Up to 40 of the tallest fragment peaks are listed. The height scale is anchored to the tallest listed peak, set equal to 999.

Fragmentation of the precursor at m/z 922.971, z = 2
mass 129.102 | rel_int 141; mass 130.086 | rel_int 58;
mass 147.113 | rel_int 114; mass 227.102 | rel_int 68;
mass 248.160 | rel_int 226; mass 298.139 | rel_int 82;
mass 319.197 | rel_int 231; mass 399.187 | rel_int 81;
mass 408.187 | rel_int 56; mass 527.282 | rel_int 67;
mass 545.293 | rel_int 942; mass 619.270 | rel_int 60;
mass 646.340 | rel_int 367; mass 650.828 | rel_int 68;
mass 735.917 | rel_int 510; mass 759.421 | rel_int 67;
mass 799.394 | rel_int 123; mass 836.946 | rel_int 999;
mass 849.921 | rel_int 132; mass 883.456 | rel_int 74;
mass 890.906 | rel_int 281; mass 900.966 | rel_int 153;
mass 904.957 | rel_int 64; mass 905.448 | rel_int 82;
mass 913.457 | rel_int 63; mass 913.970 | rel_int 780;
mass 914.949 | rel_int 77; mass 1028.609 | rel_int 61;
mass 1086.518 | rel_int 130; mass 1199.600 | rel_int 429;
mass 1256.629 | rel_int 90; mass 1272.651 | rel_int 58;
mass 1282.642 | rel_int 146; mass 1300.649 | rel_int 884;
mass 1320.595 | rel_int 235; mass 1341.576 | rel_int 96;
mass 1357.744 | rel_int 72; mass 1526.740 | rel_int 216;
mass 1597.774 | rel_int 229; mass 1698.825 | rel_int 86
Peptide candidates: {"GDSDLNSQRILTPEATK": "confident, 99%"}
Calculated monoisotopic mass: 1843.9276 Da | Explained intensity: 85% | Order not shown by the fragments: G1-D2, S3-D4, N6-Q8, R9-I10, P13-E14
Peak annotations: 129.102 (y1-H2O), 130.086 (y1-NH3), 147.113 (y1), 227.102 (int. PE), 248.160 (y2), 298.139 (int. PEA), 319.197 (y3), 399.187 (int. TPEA), 527.282 (y5-H2O), 545.293 (y5), 646.340 (y6), 650.828 (b12²⁺), 735.917 (y13²⁺), 759.421 (y7), 799.394 (b15²⁺), 836.946 (y15²⁺), 849.921 (b16²⁺), 913.970 (prec-H2O²⁺), 1028.609 (y9), 1086.518 (b10), 1199.600 (b11), 1272.651 (a12), 1282.642 (b12-H2O), 1300.649 (b12), 1357.744 (y12), 1526.740 (b14), 1597.774 (b15), 1698.825 (b16)

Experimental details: Recorded for this sample: run type: standard. Precursors were fragmented using HCD. Sample: chemically synthesised peptides.